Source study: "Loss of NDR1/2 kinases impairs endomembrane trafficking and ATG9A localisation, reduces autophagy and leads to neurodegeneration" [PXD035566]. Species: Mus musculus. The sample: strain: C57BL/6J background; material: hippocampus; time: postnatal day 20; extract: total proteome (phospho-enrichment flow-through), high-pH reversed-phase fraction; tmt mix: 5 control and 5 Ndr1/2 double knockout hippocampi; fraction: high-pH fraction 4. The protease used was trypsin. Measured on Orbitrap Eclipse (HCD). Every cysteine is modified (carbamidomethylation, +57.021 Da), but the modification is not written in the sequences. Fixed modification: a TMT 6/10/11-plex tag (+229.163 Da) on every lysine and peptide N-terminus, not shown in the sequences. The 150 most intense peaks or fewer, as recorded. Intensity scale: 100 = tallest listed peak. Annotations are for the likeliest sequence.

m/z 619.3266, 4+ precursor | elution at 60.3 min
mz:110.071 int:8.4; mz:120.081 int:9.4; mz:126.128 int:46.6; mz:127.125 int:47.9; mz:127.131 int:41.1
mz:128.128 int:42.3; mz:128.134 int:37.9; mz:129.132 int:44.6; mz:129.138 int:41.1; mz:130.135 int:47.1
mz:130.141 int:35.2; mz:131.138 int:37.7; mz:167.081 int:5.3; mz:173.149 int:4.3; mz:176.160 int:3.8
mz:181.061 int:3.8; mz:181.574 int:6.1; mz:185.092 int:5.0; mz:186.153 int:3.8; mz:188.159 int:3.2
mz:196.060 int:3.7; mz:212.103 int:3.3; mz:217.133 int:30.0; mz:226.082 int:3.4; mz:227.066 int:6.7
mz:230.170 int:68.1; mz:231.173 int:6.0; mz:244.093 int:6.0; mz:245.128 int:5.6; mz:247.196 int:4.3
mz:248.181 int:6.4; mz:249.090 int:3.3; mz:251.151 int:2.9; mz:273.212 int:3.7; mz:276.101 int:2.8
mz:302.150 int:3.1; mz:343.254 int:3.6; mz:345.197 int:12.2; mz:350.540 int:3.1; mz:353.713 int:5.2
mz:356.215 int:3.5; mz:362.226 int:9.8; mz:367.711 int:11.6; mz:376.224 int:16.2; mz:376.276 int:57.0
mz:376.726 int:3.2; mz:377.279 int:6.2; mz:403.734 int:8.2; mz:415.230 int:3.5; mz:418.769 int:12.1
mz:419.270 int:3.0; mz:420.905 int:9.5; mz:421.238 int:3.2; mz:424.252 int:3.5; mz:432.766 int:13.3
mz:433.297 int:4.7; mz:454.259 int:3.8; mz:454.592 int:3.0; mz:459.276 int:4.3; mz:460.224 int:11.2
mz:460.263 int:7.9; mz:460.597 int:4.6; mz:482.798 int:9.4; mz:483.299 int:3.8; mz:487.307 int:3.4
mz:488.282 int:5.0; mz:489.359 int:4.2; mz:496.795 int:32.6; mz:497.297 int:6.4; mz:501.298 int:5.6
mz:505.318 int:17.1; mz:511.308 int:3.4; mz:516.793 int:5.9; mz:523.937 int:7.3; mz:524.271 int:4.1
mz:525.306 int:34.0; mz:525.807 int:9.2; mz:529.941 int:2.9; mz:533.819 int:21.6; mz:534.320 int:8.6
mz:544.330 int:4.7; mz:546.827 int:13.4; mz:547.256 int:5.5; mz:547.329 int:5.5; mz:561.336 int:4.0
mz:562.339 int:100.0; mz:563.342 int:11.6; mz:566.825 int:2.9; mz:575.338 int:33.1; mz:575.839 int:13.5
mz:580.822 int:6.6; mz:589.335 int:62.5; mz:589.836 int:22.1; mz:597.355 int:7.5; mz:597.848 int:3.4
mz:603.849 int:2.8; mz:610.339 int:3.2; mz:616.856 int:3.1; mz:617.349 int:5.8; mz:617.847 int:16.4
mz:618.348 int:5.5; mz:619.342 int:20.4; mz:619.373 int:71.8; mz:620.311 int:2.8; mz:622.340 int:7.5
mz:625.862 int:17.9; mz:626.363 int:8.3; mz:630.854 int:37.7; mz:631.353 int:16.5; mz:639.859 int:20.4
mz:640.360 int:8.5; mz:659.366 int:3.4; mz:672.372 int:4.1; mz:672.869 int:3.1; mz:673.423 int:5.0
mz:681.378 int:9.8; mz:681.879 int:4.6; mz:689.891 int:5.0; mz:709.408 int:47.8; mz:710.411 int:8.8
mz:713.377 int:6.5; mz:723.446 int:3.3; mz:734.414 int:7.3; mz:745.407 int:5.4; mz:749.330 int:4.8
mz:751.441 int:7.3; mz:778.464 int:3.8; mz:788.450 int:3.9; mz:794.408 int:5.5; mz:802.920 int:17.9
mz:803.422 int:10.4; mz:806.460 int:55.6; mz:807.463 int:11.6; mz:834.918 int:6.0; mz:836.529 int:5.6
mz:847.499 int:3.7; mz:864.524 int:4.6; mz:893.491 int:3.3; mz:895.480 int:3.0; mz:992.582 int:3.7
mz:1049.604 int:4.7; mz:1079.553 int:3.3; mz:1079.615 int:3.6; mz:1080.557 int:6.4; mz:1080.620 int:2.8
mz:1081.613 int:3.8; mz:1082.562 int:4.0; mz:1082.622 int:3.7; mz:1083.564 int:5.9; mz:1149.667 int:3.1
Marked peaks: 376.276 (y1 +K); 505.318 (y2 +E); 562.339 (y3 +G); 709.408 (y4 +F); 806.460 (y5 +P); 403.734 (y5^2); 345.197 (b1 +D); 501.298 (b2 +R); 251.151 (b2^2); 751.441 (b4 +LH); 376.224 (b4^2); 864.524 (b5 +L); 432.766 (b5^2); 992.582 (b6 +Q); 496.795 (b6^2); 1049.604 (b7 +G); 525.306 (b7^2); 350.540 (b7^3); 589.335 (b8^2 +Q); 639.859 (b9^2 +T); 713.377 (b10^2 +M[Oxidation]); 834.918 (b12^2 +QD); 487.307 (y2-18); 544.330 (y3-18); 788.450 (y5-18); 597.355 (b3-17); 734.414 (b4-17); 367.711 (b4-17^2); 847.499 (b5-17); 424.252 (b5-17^2); 488.282 (b6-17^2); 516.793 (b7-17^2); 580.822 (b8-17^2); 630.854 (b9-18^2); 723.446 (a4); 836.529 (a5); 217.133 (PF-28 internal); 244.093 (QD internal); 245.128 (PF internal); 249.090 (TM[Oxidation] internal); 276.101 (M[Oxidation]Q internal); 302.150 (PFG internal); 110.071 (H immonium); 120.081 (F immonium); 230.170 (cleaved tag); 126.128 (tag reporter); 127.125 (tag reporter); 127.131 (tag reporter); 128.128 (tag reporter); 128.134 (tag reporter); 129.132 (tag reporter); 129.138 (tag reporter); 130.135 (tag reporter); 130.141 (tag reporter); 131.138 (tag reporter); 231.173 (cleaved tag M+1); 376.726 (b4^2 M+1); 377.279 (y1 M+1); 497.297 (b6^2 M+1); 525.807 (b7^2 M+1); 563.342 (y3 M+1); 589.836 (b8^2 M+1); 631.353 (b9-18^2 M+1); 640.360 (b9^2 M+1); 710.411 (y4 M+1); 807.463 (y5 M+1)
Possible peptides:
  DRLHLQGQTM[Oxidation]QDPFGEK 99%
Mods: oxidation on M10
Formula: C101[13C]8H174N28[15N]2O33S
Bonds covered: 14 of 16
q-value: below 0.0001
Protein: Ubiquitin-conjugating enzyme E2 Z (Ube2z, Q3UE37)
Taxon: Mus musculus
Precursor neutral mass: 2473.277 Da
Residues the ladder does not order: L3-H4, Q11-D12